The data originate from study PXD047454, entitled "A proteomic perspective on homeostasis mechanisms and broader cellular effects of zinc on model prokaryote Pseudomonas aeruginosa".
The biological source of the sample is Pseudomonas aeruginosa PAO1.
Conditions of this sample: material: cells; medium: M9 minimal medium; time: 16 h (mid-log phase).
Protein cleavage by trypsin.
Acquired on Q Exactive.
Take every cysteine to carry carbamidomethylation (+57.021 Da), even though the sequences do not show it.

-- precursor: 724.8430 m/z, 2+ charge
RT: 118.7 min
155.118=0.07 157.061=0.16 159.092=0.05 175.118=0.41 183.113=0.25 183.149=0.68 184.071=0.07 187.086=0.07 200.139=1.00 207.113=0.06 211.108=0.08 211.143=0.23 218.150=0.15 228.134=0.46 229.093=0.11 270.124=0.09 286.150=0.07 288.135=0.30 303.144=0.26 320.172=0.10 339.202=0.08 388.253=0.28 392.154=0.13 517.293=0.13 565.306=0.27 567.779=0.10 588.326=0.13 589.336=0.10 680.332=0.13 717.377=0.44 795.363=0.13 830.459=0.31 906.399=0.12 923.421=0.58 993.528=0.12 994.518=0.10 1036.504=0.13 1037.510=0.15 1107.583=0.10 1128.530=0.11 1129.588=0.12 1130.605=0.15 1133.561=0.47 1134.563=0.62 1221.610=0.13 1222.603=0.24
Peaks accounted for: 175.118 y1 | 565.306 y4 | 680.332 y5 | 795.363 y6 | 923.421 y7 | 1036.504 y8 | 1133.561 y9 | 286.150 y2-NH3 | 906.399 y7-NH3 | 288.135 a2 | 339.202 int PIQ | 159.092 immonium W | 1037.510 y8 M+1 | 1134.563 y9 M+1
Sequence: EWPIQDDYVQR - very strong, 99%
Monoisotopic mass: 1447.6732 Da; Error: -1.2 ppm; Intensity explained: 35%; Backbone bonds with an ion: 7 of 10; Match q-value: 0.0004; Protein: Vitamin B12-dependent ribonucleotide reductase (nrdJa, Q9HT76); Measured neutral mass: 1447.671 Da; Residues the ladder does not order: E1-W2, Y8-Q10
Another precursor seems to contribute: NLNNYIEAEGLAK, 2+, precursor 724.87. Ions: 218.150 y2 | 228.134 b2 | 388.253 y4 | 517.293 y5 | 717.377 y7 | 830.459 y8 | 993.528 y9 | 1221.610 y11